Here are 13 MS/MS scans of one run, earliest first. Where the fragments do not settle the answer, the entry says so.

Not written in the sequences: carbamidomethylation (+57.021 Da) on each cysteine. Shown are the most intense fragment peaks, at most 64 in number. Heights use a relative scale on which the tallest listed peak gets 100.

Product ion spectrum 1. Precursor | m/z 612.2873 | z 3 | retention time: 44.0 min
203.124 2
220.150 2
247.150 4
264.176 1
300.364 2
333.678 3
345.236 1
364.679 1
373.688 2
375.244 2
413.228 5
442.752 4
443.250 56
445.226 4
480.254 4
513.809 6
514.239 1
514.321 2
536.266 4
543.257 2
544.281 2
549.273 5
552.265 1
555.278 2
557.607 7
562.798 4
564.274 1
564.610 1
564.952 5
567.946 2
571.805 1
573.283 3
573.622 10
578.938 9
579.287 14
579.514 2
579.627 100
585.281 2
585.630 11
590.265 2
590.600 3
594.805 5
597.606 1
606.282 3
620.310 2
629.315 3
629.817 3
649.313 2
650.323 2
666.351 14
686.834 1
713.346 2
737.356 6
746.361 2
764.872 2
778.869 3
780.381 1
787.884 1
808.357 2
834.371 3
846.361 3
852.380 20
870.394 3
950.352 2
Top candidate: TR(+6.02)TDS(+79.97)TSDGR(+6.02)PAWMR(+6.02)
Conf.: 98%
Lower-ranked matches: -
Protein match: Cytoplasmic dynein 1 heavy chain 1 (DYNC1H1, Q14204)
Protein positions: 4364-4378
Species: Homo sapiens
Assignments:
ion	m/z
precursor-H3PO4^3	579.63
y(7)^2	443.25
b(8)-H3PO4	852.38
y(5)	666.35
b(7)-H3PO4	737.36
y(10)^2	594.81
b(5)-H3PO4	549.27
b(10)-H3PO4^2	536.27
b(4)	480.25
b(2)-NH3	247.15
b(14)-H3PO4^2	778.87
y(11)-H3PO4^2+i	629.82
y(5)^2	333.68
precursor-H2O^3	606.28
y(11)-H3PO4^2	629.32
b(8)	950.35
internal GR(+6.02)	220.15
b(12)-H3PO4^2	620.31
y(9)^2	544.28
b(13)-H3PO4^2	713.35
b(6)-H3PO4	650.32
y(5)-NH3	649.31
y(12)-H3PO4^2	686.83
b(2)	264.18
y(4)-NH3	552.27

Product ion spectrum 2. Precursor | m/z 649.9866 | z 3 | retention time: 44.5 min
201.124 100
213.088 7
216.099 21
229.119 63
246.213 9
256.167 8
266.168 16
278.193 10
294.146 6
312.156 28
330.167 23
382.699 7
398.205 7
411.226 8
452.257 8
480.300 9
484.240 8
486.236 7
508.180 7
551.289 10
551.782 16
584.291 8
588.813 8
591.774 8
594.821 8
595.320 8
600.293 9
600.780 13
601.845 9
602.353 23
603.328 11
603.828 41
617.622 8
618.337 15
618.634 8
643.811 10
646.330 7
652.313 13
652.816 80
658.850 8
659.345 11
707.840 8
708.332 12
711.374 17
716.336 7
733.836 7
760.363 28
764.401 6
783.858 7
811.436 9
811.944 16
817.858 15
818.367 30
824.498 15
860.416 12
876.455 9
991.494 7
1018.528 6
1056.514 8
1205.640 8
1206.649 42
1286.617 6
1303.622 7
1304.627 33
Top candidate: VETVSQPSES(+79.97)PK(+4.03)DTIDK(+4.03)
Conf.: 98%
Lower-ranked matches: -
Protein match: Protein SCAF11 (SCAF11, Q99590)
Protein positions: 767-783
Species: Homo sapiens
Assignments:
ion	m/z
a(2)	201.12
y(11)^2	652.82
b(2)	229.12
y(11)-H3PO4	1206.65
y(11)-H3PO4^2	603.83
y(11)	1304.63
y(13)^2	760.36
b(3)-H2O	312.16
b(3)	330.17
internal SQ	216.10
y(13)-H3PO4^2	711.37
y(15)-H3PO4^2+i	811.94
y(2)	266.17
y(7)	824.50
y(15)^2	860.42
y(12)-NH3^2	708.33
y(11)-H2O^2	643.81
y(4)	480.30
y(15)-H3PO4^2	811.44
y(5)	595.32
y(12)-H2O^2	707.84
b(4)-H2O	411.23
y(8)	991.49
y(11)-H2O	1286.62

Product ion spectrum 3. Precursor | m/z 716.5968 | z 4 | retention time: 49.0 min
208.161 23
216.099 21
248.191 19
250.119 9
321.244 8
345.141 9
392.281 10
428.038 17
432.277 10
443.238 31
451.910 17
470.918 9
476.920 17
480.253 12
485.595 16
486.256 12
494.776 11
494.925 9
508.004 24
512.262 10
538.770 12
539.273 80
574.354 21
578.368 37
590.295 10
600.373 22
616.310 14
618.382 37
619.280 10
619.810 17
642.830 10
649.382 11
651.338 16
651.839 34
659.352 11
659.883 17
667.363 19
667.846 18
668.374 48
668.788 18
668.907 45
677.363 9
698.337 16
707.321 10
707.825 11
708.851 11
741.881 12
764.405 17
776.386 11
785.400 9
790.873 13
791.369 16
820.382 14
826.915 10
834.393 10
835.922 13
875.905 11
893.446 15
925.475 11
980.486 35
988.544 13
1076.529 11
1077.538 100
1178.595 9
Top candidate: DR(+6.02)APK(+4.03)PPTDGSTS(+79.97)PTSTPSEDQEALGK(+4.03)
Conf.: 65%
Lower-ranked matches: DR(+6.02)APK(+4.03)PPTDGS(+79.97)TSPTSTPSEDQEALGK(+4.03) (prob. 15%); DR(+6.02)APK(+4.03)PPTDGST(+79.97)SPTSTPSEDQEALGK(+4.03) (prob. 5%)
Localization is not certain.
Protein match: Lysine-specific demethylase 2B (KDM2B, Q8NHM5)
Protein positions: 433-459
Species: Homo sapiens
Assignments for the first candidate:
ion	m/z
y(10)	1077.54
y(10)^2	539.27
b(5)	578.37
y(9)	980.49
b(13)-H3PO4^2	651.84
y(2)	208.16
y(7)	764.41
b(15)-NH3^2	791.37
y(8)	893.45
b(9)	988.54
b(15)-H2O^2	790.87
b(9)-NH3^2	486.26
b(9)^2	494.78
y(6)	649.38
b(16)-H2O^2	834.39
y(4)	392.28
y(11)	1178.60
y(3)	321.24

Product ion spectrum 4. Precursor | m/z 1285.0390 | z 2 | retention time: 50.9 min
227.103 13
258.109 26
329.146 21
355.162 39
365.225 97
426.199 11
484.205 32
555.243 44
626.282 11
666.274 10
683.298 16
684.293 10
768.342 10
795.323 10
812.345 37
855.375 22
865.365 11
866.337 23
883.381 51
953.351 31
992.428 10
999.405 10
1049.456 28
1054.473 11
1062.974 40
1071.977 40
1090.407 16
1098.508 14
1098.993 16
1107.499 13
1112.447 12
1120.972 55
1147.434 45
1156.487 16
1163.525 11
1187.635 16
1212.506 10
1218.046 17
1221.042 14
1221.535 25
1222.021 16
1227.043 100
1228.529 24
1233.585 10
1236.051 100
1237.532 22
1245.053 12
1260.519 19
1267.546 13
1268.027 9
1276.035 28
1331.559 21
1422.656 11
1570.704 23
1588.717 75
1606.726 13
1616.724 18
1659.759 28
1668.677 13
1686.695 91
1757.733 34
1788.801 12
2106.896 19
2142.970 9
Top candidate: GAEAPEQEAPEEALGHSSCSS(+79.97)PSR(+6.02)
Conf.: 90%
Lower-ranked matches: GAEAPEQEAPEEALGHSSCS(+79.97)SPSR(+6.02) (prob. 5%)
Localization is not certain.
Protein match: Structure-specific endonuclease subunit SLX4 (SLX4, Q8IY92)
Protein positions: 940-963
Species: Homo sapiens
Assignments for the first candidate:
ion	m/z
precursor-H3PO4^2	1236.05
y(3)	365.23
y(15)	1686.70
y(15)-H3PO4	1588.72
y(20)^2	1120.97
b(9)	883.38
y(10)	1147.43
b(6)	555.24
y(20)-H3PO4^2	1071.98
internal PEQ	355.16
b(8)	812.35
y(16)	1757.73
internal PEQE	484.21
y(8)	953.35
y(16)-H3PO4	1659.76
y(10)-H3PO4	1049.46
precursor-H2O^2	1276.04
b(3)	258.11
y(8)-H3PO4	855.38
b(4)	329.15
y(12)	1331.56
y(11)	1260.52
b(16)	1616.72
b(7)	683.30
y(21)^2	1156.49
y(9)	1090.41
internal PE	227.10
y(21)-H3PO4^2	1107.50
y(15)-H2O	1668.68
y(17)-H3PO4	1788.80
y(20)-NH3^2	1112.45
b(5)	426.20
b(9)-H2O	865.37
y(18)-NH3^2	999.41
y(7)-H3PO4	768.34
y(14)^2	795.32
y(12)-H3PO4	1233.59
y(12)^2	666.27
y(9)-H3PO4	992.43

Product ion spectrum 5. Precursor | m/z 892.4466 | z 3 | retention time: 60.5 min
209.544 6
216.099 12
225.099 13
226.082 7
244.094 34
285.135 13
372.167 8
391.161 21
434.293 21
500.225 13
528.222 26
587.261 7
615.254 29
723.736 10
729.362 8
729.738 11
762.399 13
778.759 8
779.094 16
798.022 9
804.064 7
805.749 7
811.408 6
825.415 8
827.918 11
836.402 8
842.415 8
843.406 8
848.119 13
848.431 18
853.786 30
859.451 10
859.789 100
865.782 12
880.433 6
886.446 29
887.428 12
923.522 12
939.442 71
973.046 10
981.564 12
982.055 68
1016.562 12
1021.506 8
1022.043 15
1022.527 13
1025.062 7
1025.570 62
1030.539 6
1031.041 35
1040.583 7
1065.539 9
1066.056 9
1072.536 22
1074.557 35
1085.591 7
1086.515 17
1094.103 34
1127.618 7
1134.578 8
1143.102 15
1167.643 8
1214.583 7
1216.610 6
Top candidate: NEFHSPIGLTR(+6.02)PSPDER(+6.02)ES(+79.97)PSVK(+4.03)
Conf.: 90%
Lower-ranked matches: -
Protein match: Myocyte-specific enhancer factor 2C (MEF2C, Q06413)
Protein positions: 441-463
Species: Homo sapiens
Assignments:
ion	m/z
precursor-H3PO4^3	859.79
y(18)-H3PO4^2	982.06
y(19)-H3PO4^2	1025.57
y(19)^2	1074.56
y(18)^2	1031.04
b(2)	244.09
y(20)-H3PO4^2	1094.10
precursor-H2O^3	886.45
b(5)	615.25
b(4)	528.22
b(19)-H3PO4^2	1072.54
b(3)	391.16
y(4)	434.29
y(20)^2	1143.10
y(18)-H2O^2	1022.04
internal HS	225.10
y(18)-NH3^2	1022.53
y(20)^3	762.40
a(4)	500.23
internal FH	285.14
y(8)-H3PO4	923.52
a(2)	216.10
b(15)^2	827.92
y(19)-H2O^2	1065.54
y(19)-NH3^2	1066.06
y(8)	1021.51
y(20)-NH3^2	1134.58
y(21)-H3PO4^2	1167.64
internal FHS	372.17
a(5)	587.26
b(2)-H2O	226.08
y(21)^2	1216.61

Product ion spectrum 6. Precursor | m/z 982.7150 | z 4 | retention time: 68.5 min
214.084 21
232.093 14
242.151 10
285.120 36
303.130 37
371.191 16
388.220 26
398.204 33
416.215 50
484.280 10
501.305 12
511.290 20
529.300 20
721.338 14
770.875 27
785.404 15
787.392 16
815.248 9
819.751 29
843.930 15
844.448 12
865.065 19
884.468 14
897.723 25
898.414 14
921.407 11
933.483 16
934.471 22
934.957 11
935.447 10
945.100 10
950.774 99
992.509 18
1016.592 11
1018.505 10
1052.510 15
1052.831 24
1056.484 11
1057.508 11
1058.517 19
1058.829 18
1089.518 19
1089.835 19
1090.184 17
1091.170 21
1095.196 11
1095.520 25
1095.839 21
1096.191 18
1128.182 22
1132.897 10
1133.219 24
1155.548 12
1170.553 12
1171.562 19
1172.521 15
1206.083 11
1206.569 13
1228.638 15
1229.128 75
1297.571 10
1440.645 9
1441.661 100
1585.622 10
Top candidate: SGSALLQSQS(+79.97)STEDPK(+4.03)DEPAELK(+4.03)PDSEDLSSQSSASK(+4.03)
Conf.: 25%
Lower-ranked matches: SGSALLQS(+79.97)QSSTEDPK(+4.03)DEPAELK(+4.03)PDSEDLSSQSSASK(+4.03) (prob. 25%); SGSALLQSQSS(+79.97)TEDPK(+4.03)DEPAELK(+4.03)PDSEDLSSQSSASK(+4.03) (prob. 25%); SGSALLQSQSST(+79.97)EDPK(+4.03)DEPAELK(+4.03)PDSEDLSSQSSASK(+4.03) (prob. 10%)
Localization is not certain.
Protein match: E3 ubiquitin-protein ligase BRE1A (RNF20, Q5VTR2)
Protein positions: 515-551
Species: Homo sapiens
Assignments for the first candidate:
ion	m/z
y(14)	1441.66
y(23)^2	1229.13
b(5)	416.22
b(4)	303.13
b(4)-H2O	285.12
b(5)-H2O	398.20
y(23)^3	819.75
a(5)	388.22
y(30)^3	1091.17
b(3)-H2O	214.08
b(6)	529.30
b(6)-H2O	511.29
y(32)^3	1171.56
y(19)^2	992.51
y(15)^2	787.39
y(8)	785.40
y(16)^2	843.93
b(3)	232.09
y(14)^2	721.34
a(6)	501.31
y(18)-H2O^2	934.96
internal LQ	242.15

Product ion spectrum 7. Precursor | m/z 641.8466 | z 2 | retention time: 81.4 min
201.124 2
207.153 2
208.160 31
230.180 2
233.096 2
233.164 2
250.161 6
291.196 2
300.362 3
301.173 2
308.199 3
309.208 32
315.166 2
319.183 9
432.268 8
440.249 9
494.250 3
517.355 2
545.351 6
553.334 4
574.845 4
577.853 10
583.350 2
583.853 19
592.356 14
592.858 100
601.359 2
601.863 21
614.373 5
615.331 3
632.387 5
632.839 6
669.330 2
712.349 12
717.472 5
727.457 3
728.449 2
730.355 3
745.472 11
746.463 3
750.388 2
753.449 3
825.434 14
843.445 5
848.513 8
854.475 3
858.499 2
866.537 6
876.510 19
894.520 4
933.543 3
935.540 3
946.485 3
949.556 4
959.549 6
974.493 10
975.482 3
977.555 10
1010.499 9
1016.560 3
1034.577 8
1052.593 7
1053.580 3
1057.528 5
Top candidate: R(+6.02)SS(+79.97)LLSLMTGK(+4.03)
Conf.: 90%
Lower-ranked matches: R(+6.02)S(+79.97)SLLSLMTGK(+4.03) (prob. 5%)
Localization is not certain.
Protein match: Rab11 family-interacting protein 1 (RAB11FIP1, Q6WKZ4)
Protein positions: 433-443
Species: Homo sapiens
Assignments for the first candidate:
ion	m/z
precursor-H3PO4^2	592.86
y(3)	309.21
y(2)	208.16
b(8)-H3PO4	876.51
b(7)-H2O	825.43
b(6)-H2O	712.35
b(7)-H3PO4	745.47
b(9)-H3PO4	977.56
b(8)	974.49
y(4)	440.25
b(3)-H3PO4	319.18
b(4)-H3PO4	432.27
b(10)-H3PO4	1034.58
b(2)	250.16
y(8)	866.54
precursor-H2O^2	632.84
b(5)-H3PO4	545.35
b(7)	843.45
b(6)-H3PO4	632.39
b(9)-H2O	1057.53
y(5)	553.33
y(7)	753.45
a(8)	946.49
b(6)	730.36
y(3)-H2O	291.20
internal MT	233.10
internal LS	201.12

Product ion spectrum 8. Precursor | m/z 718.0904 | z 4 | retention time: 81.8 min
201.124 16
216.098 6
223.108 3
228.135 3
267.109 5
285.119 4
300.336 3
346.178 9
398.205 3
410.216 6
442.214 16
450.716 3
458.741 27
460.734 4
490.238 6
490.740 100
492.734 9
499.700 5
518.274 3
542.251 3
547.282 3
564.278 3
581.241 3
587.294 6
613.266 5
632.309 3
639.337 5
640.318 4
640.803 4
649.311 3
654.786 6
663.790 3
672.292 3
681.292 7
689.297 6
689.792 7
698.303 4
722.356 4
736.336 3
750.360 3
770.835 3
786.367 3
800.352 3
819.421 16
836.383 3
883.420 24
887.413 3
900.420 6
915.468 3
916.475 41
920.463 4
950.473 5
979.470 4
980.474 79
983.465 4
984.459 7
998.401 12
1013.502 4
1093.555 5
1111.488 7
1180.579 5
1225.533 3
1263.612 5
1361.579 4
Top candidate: LSYPPHSVS(+79.97)PTDINTSLPPM(+15.99)SSFHR(+6.02)
Conf.: 70%
Lower-ranked matches: LSYPPHS(+79.97)VSPTDINTSLPPM(+15.99)SSFHR(+6.02) (prob. 15%)
Localization is not certain.
Protein match: Transcription factor 12 (TCF12, Q99081)
Protein positions: 275-299
Species: Homo sapiens
Assignments for the first candidate:
ion	m/z
y(8)^2	490.74
y(8)	980.47
y(8)-CH4SO	916.48
y(8)-CH4SO^2	458.74
y(7)	883.42
b(2)	201.12
y(7)^2	442.21
y(7)-CH4SO	819.42
b(3)-H2O	346.18
b(12)^2	681.29
y(7)-CH4SO^2	410.22
internal NT	216.10
y(5)	639.34
b(12)-H3PO4	1263.61
y(10)	1180.58
b(9)-H3PO4	950.47
y(9)	1093.56
b(12)	1361.58
internal PPHSV	518.27
y(9)^2	547.28
y(6)	786.37
b(15)-H2O^2	836.38
internal IN	228.14
b(12)-H3PO4^2	632.31
b(12)-H2O^2	672.29

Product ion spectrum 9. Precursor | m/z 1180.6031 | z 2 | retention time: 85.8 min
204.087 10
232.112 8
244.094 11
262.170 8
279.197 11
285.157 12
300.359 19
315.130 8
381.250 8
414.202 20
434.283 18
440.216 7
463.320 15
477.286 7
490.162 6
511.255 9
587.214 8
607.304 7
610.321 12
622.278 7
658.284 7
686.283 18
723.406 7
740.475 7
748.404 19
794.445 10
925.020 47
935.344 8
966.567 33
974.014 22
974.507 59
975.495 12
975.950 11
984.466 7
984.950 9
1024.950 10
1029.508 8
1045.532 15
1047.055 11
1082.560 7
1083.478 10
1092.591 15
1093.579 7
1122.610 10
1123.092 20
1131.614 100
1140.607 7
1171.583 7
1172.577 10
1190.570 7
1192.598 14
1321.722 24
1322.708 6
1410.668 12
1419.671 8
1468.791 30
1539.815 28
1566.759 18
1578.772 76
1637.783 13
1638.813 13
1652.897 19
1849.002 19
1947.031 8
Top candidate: VANEPVLAFTQGS(+79.97)PER(+6.02)DALQK(+4.03)
Conf.: 99%
Lower-ranked matches: -
Protein match: Delta-1-pyrroline-5-carboxylate dehydrogenase, mitochondrial (ALDH4A1, P30038)
Protein positions: 32-52
Species: Homo sapiens
Assignments:
ion	m/z
precursor-H3PO4^2	1131.61
y(17)-H3PO4^2	925.02
y(8)	966.57
y(13)-H3PO4	1468.79
y(14)-H3PO4	1539.82
y(12)-H3PO4	1321.72
y(17)^2	974.01
b(4)	414.20
y(17)-H3PO4	1849.00
y(15)-H3PO4	1652.90
y(13)	1566.76
y(4)	463.32
y(10)-H3PO4	1092.59
y(14)	1637.78
b(3)	285.16
b(6)	610.32
internal NE	244.09
b(18)-H2O^2	975.95
y(2)	279.20
y(10)-H2O	1172.58
b(8)	794.45
b(18)^2	984.95
b(5)	511.26
internal PVLA	381.25
internal ANE	315.13
y(12)	1419.67
y(18)-H2O^2	1029.51
y(17)	1947.03
y(2)-NH3	262.17
precursor-H2O^2	1171.58
b(7)	723.41
y(10)	1190.57
y(6)	740.48
internal NEPV	440.22

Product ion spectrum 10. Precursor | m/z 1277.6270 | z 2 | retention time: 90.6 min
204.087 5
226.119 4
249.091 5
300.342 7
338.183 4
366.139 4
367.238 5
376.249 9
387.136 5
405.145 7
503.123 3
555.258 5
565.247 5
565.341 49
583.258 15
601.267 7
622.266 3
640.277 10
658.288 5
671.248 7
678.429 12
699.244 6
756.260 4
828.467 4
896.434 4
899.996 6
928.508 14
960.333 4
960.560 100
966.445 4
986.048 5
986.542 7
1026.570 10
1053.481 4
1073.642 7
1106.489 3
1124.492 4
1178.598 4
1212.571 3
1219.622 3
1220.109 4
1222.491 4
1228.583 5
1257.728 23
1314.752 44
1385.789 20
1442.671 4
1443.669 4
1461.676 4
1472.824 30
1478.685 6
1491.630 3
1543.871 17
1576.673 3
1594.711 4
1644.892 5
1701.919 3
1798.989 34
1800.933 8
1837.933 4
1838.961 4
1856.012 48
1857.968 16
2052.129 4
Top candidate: M(+15.99)TSS(+79.97)PVGPGTASAGPSLPGGALPTSVR(+6.02)
Conf.: 65%
Lower-ranked matches: M(+15.99)TS(+79.97)SPVGPGTASAGPSLPGGALPTSVR(+6.02) (prob. 30%)
Localization is not certain.
Protein match: Nuclear receptor coactivator 6 (NCOA6, Q14686)
Protein positions: 1889-1915
Species: Homo sapiens
Assignments for the first candidate:
ion	m/z
y(10)	960.56
y(5)	565.34
y(21)	1856.01
y(14)	1314.75
y(20)	1798.99
y(16)	1472.82
y(13)	1257.73
y(15)	1385.79
y(17)	1543.87
y(21)^2	928.51
y(6)	678.43
y(23)^2	1026.57
y(11)	1073.64
b(4)-H3PO4	405.15
b(6)-H3PO4	601.27
a(6)	671.25
b(6)	699.24
y(20)^2	900.00
y(18)	1644.89
b(2)	249.09
y(3)	367.24
b(7)-H3PO4	658.29
y(23)	2052.13
internal AGP	226.12
b(7)	756.26
y(21)-NH3	1838.96
b(13)-H2O	1222.49
b(17)	1594.71
y(19)	1701.92
b(4)	503.12
b(17)-H2O	1576.67

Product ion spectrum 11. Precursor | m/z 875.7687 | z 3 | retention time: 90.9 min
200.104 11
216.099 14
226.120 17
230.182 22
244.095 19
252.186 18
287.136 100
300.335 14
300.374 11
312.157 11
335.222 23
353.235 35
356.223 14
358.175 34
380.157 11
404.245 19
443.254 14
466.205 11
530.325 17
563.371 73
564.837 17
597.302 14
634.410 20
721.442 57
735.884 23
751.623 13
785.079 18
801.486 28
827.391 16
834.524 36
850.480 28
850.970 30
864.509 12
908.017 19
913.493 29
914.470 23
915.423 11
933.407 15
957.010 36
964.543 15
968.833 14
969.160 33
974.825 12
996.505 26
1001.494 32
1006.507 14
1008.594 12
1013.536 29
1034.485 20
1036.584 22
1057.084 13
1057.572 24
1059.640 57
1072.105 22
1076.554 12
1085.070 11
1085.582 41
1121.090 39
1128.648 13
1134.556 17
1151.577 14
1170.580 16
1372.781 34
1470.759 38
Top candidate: TGQAGSLSGS(+79.97)PK(+4.03)PFS(+79.97)PQLSAPITTK(+4.03)
Conf.: 98%
Lower-ranked matches: -
Protein match: MYND-type zinc finger-containing chromatin reader ZMYND8 (ZMYND8, Q9ULU4)
Protein positions: 481-505
Species: Homo sapiens
Assignments:
ion	m/z
b(3)	287.14
y(5)	563.37
y(7)	721.44
y(10)	1059.64
y(21)-H3PO4^2	1085.58
y(22)-H3PO4^2	1121.09
y(13)	1470.76
y(8)	834.52
y(18)-H3PO4^2	957.01
y(3)	353.24
y(13)-H3PO4	1372.78
b(4)	358.18
y(17)-H3PO4^2	913.49
y(15)^2	850.48
y(15)-H3PO4^2	801.49
b(12)-H3PO4	1057.57
y(3)-H2O	335.22
y(13)^2	735.88
internal PK(+4.03)	230.18
y(6)	634.41
y(2)	252.19
y(21)^2	1134.56
internal PQ	226.12
y(10)^2	530.33
y(11)-H3PO4^2	564.84
b(7)-H2O	597.30
internal AGS	216.10
y(11)-H3PO4	1128.65
internal QA	200.10

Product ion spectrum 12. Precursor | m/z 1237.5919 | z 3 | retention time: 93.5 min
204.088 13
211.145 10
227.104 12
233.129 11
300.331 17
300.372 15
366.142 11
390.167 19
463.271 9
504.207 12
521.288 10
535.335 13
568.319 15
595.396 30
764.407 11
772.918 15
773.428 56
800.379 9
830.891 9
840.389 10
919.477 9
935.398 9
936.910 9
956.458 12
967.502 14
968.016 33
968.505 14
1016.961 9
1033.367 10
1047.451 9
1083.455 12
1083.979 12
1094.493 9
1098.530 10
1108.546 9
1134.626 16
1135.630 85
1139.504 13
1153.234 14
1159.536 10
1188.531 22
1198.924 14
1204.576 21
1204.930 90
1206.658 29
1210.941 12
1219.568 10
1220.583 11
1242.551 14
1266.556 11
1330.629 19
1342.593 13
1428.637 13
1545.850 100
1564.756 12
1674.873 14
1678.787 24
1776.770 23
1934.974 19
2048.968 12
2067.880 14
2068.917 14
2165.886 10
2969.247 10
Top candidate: SS(+79.97)PAQGNR(+6.02)QESTVSFNPYEPELAPWAADK(+4.03)GPQR(+6.02)
Conf.: 50%
Lower-ranked matches: S(+79.97)SPAQGNR(+6.02)QESTVSFNPYEPELAPWAADK(+4.03)GPQR(+6.02) (prob. 35%)
Localization is not certain.
Protein match: Tyrosine-protein kinase SYK (SYK, P43405)
Protein positions: 306-338
Species: Homo sapiens
Assignments for the first candidate:
ion	m/z
y(14)	1545.85
precursor-H3PO4^3	1204.93
y(10)	1135.63
y(14)^2	773.43
y(17)^2	968.02
y(5)	595.40
y(11)	1206.66
b(16)-H3PO4	1678.79
b(16)	1776.77
internal PYE	390.17
b(13)-H3PO4	1330.63
y(17)	1934.97
y(10)^2	568.32
y(15)	1674.87
b(13)	1428.64
internal EP	227.10
b(19)^2	1083.46
b(15)-H3PO4	1564.76
internal NPYE	504.21
y(14)-H2O^2	764.41
b(19)	2165.89
y(16)^2	919.48
y(4)	463.27

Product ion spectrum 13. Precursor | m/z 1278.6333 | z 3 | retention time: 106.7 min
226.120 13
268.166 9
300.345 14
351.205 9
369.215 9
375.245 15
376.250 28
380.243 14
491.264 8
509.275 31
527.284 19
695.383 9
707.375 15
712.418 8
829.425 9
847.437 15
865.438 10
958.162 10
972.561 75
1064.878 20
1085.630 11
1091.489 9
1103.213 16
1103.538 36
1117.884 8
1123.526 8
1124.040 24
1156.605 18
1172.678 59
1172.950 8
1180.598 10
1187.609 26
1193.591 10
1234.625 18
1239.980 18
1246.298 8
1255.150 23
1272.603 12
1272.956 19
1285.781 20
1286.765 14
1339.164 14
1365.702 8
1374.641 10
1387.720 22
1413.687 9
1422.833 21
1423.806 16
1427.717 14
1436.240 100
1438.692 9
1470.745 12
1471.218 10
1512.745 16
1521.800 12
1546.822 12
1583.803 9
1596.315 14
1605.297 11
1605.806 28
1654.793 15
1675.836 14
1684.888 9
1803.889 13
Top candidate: GTPLGTPATS(+79.97)PPPAPLCHSDDYVHISLPQATVTPPR(+6.02)
Conf.: 90%
Lower-ranked matches: -
Protein match: Hamartin (TSC1, Q92574)
Protein positions: 385-420
Species: Homo sapiens
Assignments:
ion	m/z
y(26)^2	1436.24
y(9)	972.56
y(11)	1172.68
b(6)-H2O	509.28
y(30)-H3PO4^2+i	1605.81
y(22)^2	1255.15
y(25)^2	1387.72
y(13)	1422.83
y(12)	1285.78
b(6)	527.28
precursor-NH3^3	1272.96
b(13)-H3PO4	1156.61
y(3)	375.25
y(26)-NH3^2	1427.72
y(24)^2	1339.16
internal PQ	226.12
precursor-H2O^3	1272.60
y(27)-H3PO4^2	1470.75
y(10)	1085.63
y(30)-H3PO4^2	1605.30
y(33)^3	1193.59
b(10)-H3PO4	865.44
b(4)	369.22
b(8)	695.38
b(4)-H2O	351.21
internal PLG	268.17

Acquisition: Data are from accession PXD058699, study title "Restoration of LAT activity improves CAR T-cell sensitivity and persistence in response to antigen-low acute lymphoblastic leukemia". This one is from Homo sapiens. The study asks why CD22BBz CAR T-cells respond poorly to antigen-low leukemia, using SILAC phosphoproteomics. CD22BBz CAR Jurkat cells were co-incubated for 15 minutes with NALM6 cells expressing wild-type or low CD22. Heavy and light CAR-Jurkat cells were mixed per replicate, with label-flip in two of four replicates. The sample: strain: Jurkat (CD22BBz CAR clone) co-incubated with NALM6; material: cells; time: 15 min co-incubation; extract: phosphopeptides (TiO2 and Fe-NTA enrichment); fraction: high pH fraction 11. Proteins were cut into peptides with trypsin. Acquisition: HCD on Q Exactive HF-X.